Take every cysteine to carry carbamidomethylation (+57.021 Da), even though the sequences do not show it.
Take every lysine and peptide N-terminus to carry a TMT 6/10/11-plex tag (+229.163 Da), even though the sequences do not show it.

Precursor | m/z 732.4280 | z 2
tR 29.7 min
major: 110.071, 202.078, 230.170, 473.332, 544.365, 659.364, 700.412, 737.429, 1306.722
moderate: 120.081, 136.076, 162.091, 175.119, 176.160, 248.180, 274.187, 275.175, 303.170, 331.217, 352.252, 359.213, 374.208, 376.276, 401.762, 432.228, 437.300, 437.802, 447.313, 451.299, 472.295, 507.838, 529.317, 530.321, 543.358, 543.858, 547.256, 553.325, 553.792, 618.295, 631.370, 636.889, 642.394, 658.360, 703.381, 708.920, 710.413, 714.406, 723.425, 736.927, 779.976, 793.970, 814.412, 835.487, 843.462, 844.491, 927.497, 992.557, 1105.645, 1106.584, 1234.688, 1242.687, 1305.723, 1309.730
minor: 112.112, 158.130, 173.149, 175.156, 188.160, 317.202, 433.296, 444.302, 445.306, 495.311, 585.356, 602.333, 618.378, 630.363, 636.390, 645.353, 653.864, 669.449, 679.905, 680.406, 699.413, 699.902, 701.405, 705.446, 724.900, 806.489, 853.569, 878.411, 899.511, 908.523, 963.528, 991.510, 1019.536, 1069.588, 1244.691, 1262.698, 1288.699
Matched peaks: no assignments
Rank 1: unassigned
Measured neutral mass: 1462.841 Da

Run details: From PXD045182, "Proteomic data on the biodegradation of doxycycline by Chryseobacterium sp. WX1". Derived from Chryseobacterium sp. P567. Sample conditions: strain: WX1; material: cells; time: 24 h; medium: doxycycline degradation medium. The enzyme used for digestion was trypsin. Acquired on Orbitrap Exploris 480 with HCD.